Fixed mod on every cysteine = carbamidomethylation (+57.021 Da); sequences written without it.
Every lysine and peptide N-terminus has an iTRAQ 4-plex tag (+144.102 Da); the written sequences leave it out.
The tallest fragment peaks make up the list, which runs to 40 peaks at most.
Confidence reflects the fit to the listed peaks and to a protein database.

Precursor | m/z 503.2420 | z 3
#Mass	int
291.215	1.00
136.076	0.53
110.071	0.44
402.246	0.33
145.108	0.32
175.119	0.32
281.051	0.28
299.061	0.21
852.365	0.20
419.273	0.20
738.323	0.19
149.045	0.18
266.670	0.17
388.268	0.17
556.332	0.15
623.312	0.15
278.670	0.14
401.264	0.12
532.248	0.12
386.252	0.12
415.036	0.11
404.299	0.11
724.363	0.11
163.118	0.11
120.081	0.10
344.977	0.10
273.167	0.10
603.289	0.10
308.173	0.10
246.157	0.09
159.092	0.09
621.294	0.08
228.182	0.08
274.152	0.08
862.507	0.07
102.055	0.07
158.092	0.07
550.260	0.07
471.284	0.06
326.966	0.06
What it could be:
1. SGSSSAYTGYVER	0.90
PTMs: only the fixed ones
Mass error: -2.0 ppm
Backbone bonds with an ion: 5 of 12
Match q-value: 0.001
Neutral mass: 1506.704 Da
Ion assignments:
y(1) 175.119
y(5) 623.312
y(6) 724.363
b(5) 550.260
b(6) 621.294
y(1)-NH3 158.092
b(5)-H2O 532.248
b(6)-H2O 603.289
E immonium 102.055
Y immonium 136.076
whole tag 145.108

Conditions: Origin (species): Mus musculus. Conditions of this sample: material: sperm; itraq mix: Cmtm4 knockout and wild type. Peptides were generated by digestion with trypsin. Analysis was carried out on Q Exactive.